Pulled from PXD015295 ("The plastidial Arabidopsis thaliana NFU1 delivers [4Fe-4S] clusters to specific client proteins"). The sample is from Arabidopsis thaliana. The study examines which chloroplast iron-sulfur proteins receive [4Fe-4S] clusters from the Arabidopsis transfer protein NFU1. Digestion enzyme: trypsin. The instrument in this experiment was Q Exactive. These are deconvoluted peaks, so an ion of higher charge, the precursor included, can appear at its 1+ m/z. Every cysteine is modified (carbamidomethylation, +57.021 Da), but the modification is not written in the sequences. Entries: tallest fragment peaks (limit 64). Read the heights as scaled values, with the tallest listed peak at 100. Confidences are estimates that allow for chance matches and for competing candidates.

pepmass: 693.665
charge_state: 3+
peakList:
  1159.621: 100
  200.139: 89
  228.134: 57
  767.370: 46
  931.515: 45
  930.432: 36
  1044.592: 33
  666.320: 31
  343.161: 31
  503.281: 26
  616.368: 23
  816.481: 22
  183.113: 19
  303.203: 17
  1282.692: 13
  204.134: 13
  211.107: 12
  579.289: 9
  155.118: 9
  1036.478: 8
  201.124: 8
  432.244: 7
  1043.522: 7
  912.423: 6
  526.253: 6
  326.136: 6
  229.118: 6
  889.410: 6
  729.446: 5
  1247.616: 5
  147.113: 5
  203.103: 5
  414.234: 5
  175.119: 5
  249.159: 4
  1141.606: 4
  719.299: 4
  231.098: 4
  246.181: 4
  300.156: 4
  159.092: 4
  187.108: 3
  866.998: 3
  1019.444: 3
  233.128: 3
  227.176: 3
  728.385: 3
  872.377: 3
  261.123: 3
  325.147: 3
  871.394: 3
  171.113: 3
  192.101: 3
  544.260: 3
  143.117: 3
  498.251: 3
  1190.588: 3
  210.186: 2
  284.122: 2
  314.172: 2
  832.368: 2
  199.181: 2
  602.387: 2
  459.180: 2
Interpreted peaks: 175.119 y1 +R | 579.289 y4 +FQE | 666.320 y5 +S | 767.370 y6 +T | 930.432 y7 +Y | 1043.522 y8 +I | 1190.588 y9 +F | 1247.616 y10 +G | 231.098 b2 +TE | 459.180 b4 +NN | 719.299 b6 +PY | 889.410 b8 +LG | 1036.478 b9 +F | 325.147 y5-NH3 2+ | 912.423 y7-H2O | 871.394 b8-H2O | 872.377 b8-NH3 | 1019.444 b9-NH3 | 203.103 a2
Peptide candidates:
1. TENNPYLGFIYTSFQER (secure)
Modified residues: none | Calculated monoisotopic mass: 2077.9745 Da | Cleavages seen: 11 of 16 | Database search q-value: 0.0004 | Neutral mass: 2077.973 Da | Order not shown by the fragments: T1-E2, P5-Y6, F14-E16